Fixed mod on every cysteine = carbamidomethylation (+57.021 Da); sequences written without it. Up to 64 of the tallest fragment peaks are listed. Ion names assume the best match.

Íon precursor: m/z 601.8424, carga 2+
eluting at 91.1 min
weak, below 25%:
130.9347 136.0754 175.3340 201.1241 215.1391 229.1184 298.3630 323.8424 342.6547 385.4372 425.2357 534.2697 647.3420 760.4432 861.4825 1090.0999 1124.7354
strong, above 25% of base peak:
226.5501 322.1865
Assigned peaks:
* 322.1865 = y2 +FR
* 534.2697 = y4 +PD
* 647.3420 = y5 +I
* 760.4432 = y6 +I
* 861.4825 = y7 +T
* 229.1184 = b2 +ID
* 425.2357 = b4-H2O
* 201.1241 = a2
* 215.1391 = internal LT
Proposed sequence: IDLTIIPDFR
Confidence: 0.99
Mods: none
Precursor error: -0.4 ppm
Intensity explained: 47%
Bond coverage: 6 of 9
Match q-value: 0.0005
Precursor neutral mass: 1201.670 Da
Order not fixed by the main ion series: I1-D2, P7-D8, F9-R10

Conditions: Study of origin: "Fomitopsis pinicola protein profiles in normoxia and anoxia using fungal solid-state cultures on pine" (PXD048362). The sample comes from Fomitopsis pinicola. The proteins underwent trypsin digestion. Spectrometer: Orbitrap Exploris 480.